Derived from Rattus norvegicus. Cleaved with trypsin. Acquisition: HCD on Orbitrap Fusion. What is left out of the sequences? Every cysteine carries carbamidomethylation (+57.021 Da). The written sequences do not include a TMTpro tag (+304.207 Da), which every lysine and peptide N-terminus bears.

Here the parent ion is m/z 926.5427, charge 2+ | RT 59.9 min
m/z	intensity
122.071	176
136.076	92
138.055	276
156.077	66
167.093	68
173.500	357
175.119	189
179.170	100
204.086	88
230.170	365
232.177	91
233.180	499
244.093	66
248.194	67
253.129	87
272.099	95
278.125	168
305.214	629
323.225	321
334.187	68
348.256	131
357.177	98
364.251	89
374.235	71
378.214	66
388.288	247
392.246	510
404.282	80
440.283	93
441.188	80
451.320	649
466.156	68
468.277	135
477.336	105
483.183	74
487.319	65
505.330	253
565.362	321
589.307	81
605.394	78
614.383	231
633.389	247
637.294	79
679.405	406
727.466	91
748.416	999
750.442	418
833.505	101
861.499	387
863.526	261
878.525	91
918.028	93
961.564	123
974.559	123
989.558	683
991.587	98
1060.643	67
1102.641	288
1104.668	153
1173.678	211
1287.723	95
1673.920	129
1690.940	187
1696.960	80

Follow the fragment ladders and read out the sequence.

A neutral mass of 1851.071 Da follows from the precursor at m/z 926.5427 with charge 2+.

y ions in order from the C-terminus, measured from water plus a proton (19.018):
y1 451.320: +432.302 = K(+304.21)
y2 565.362: +114.042 = N
y3 679.405: +114.043 = N
y4 750.442: +71.037 = A
y5 863.526: +113.084 = L/I
y6 991.587: +128.061 = Q
y7 1104.668: +113.081 = L/I
Delta (MH+ - last y): 747.41 = a gap, left open

The b ladder begins at 1.007 (a proton) and is read from the N-terminus:
b1 392.246: +391.239 = S with the terminal +304.21
b2 505.330: +113.084 = L/I
b3 633.389: +128.059 = Q
b4 748.416: +115.027 = D
b5 861.499: +113.083 = L/I
b6 989.558: +128.059 = Q
b7 1102.641: +113.083 = L/I
b8 1173.678: +71.037 = A
b9 1287.723: +114.045 = N
MH+ minus water minus the last b ion: 546.34 = maybe K(+304.21) + N; order not shown

Spectrum assigned to SLQDLQLANNK (calc. 1851.071 Da). Caveat: nothing in these steps tells L from I.

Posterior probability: 0.99
Ions assigned: y1 +K = 451.320, y2 +N = 565.362, y3 +N = 679.405, y4 +A = 750.442, y5 +L = 863.526, y6 +Q = 991.587, y7 +L = 1104.668, b1 +S = 392.246, b2 +L = 505.330, b3 +Q = 633.389, b4 +D = 748.416, b5 +L = 861.499, b6 +Q = 989.558, b7 +L = 1102.641, b8 +A = 1173.678, b9 +N = 1287.723, y6-NH3 = 974.559, b2-H2O = 487.319, a1 = 364.251, a2 = 477.336, a3 = 605.394, a5 = 833.505, a6 = 961.564, precursor-NH3++ = 918.028, internal-QD = 244.093, internal-LQD = 357.177, whole tag = 305.214